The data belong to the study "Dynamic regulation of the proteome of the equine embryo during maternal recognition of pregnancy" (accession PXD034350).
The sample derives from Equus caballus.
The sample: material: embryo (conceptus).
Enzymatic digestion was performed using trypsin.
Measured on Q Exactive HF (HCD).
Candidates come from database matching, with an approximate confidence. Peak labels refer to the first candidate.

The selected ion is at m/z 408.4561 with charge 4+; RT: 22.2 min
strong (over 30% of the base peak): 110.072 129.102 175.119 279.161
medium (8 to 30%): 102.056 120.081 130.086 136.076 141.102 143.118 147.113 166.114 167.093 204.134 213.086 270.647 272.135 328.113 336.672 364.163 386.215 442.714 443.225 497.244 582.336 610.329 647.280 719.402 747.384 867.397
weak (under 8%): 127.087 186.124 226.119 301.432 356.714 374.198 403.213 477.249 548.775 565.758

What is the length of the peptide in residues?
A total of 13 residues.

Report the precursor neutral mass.
Applying (m/z − 1.00728) × 4 yields 1629.795 Da.

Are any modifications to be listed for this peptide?
None to report.

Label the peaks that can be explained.
102.056: imm E, 110.072: imm H, 166.114: y2++, 175.119: y1+, 213.086: internal DP, 226.119: internal PQ, 270.647: y4-NH3++, 272.135: b2+, 279.161: y4++, 328.113: internal PDD, 336.672: y5++, 374.198: b6++, 442.714: y7++, 497.244: b4+, 582.336: a5+, 610.329: b5+, 747.384: b6+, 867.397: y7-NH3+

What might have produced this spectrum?
RDPQLHPDDPERR (very strong)

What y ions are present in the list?
y1, y2, y4, y5 and y7.